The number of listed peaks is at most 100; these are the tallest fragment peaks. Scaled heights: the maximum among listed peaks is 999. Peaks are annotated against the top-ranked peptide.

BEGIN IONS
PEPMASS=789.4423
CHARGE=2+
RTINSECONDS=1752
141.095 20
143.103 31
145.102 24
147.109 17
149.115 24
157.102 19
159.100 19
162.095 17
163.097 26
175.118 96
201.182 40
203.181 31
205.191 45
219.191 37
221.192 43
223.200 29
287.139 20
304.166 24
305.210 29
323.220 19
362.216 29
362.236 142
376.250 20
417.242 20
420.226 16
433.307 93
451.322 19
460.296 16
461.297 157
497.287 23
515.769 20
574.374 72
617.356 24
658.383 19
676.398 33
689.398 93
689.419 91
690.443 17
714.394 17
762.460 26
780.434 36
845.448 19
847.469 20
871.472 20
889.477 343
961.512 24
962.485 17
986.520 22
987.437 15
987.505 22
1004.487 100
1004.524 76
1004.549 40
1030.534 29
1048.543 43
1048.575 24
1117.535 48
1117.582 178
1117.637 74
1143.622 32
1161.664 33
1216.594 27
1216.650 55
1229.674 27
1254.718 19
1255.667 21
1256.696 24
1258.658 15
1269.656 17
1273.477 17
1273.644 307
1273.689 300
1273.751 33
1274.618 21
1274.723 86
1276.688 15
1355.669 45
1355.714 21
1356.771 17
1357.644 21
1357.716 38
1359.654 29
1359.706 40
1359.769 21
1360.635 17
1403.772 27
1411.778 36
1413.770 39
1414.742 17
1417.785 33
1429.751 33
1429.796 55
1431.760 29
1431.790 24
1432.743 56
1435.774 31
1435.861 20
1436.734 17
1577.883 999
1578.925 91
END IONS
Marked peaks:
y1 +R: 175.118
y2 +E: 304.166
y3 +I: 417.242
y5 +SL: 617.356
y8 +TGN: 889.477
y9 +D: 1004.487
y10 +I: 1117.582
y11 +V: 1216.650
b1 +[+304.2054]-G: 362.236
b2 +V: 461.297
b4 +ID: 689.419
b6 +TG: 847.469
b7 +N: 961.512
b8 +S: 1048.543
b9 +L: 1161.664
b10 +I: 1274.723
b11 +E: 1403.772
y2-NH3: 287.139
y8-H2O: 871.472
b8-H2O: 1030.534
b9-H2O: 1143.622
b10-H2O: 1256.696
a2: 433.307
precursor-H2O^2: 780.434
precursor: 1577.883
tag ion: 305.210
Leading candidate: [+304.2054]-GVIDTGNSLIER
Match confidence: 0.99
PTMs: an iTRAQ 8-plex tag on the N-terminus | Formula: C60[13C]7H116N19[15N]O23 | Precursor error: -1.7 ppm | Share of listed intensity explained: 50% | Bonds covered: 10 of 11 | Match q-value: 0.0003 | Species: Felis catus | Precursor neutral mass: 1576.870 Da | Order taken from the database: T5-G6

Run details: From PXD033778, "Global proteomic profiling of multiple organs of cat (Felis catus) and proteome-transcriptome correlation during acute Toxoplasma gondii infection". Taxon: Felis catus. Sample conditions: time: 7 days post-infection. The digest was prepared with trypsin. Recorded on TripleTOF 5600.